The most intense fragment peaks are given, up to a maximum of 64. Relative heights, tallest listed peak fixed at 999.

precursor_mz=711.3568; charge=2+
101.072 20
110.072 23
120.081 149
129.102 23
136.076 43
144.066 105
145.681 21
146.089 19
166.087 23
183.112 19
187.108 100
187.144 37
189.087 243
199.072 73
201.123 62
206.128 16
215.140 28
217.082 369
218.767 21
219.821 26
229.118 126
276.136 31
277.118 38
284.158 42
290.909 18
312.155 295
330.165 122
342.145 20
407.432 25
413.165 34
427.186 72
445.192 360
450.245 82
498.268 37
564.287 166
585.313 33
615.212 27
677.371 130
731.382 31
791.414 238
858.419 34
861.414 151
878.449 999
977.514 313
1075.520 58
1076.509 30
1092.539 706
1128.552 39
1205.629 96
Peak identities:
166.087	y(1) +F
450.245	y(3) +RQ
564.287	y(4) +N
677.371	y(5) +L
791.414	y(6) +N
878.449	y(7) +S
977.514	y(8) +V
1092.539	y(9) +D
1205.629	y(10) +I
217.082	b(2) +DT
330.165	b(3) +I
445.192	b(4) +D
858.419	b(8)
1128.552	b(10) +NR
276.136	y(2)-H2O
277.118	y(2)-NH3
861.414	y(7)-NH3
1075.520	y(9)-NH3
199.072	b(2)-H2O
312.155	b(3)-H2O
427.186	b(4)-H2O
189.087	a(2)
187.108	int. VS
187.144	int. TI-CO
201.123	int. ID-CO
215.140	int. TI
229.118	int. ID
101.072	Imm-Q
120.081	Imm-F
Suggested sequence: DTIDVSNLNRQF
Posterior probability: 0.99
Also possible: none
PTMs: none | Molecular formula: C60H96N18O22

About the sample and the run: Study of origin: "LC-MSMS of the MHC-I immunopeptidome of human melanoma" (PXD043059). Sampled organism(s): Homo sapiens. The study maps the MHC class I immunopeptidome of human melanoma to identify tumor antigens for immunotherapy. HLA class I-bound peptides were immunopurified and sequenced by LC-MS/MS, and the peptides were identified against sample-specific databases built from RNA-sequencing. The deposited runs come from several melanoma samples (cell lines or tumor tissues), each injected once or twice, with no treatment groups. Conditions of this sample: extract: MHC class I immunoprecipitated peptides. Data were acquired on peptides that had not been treated with a protease. The mass spectrometer used for acquisition was orbitrap.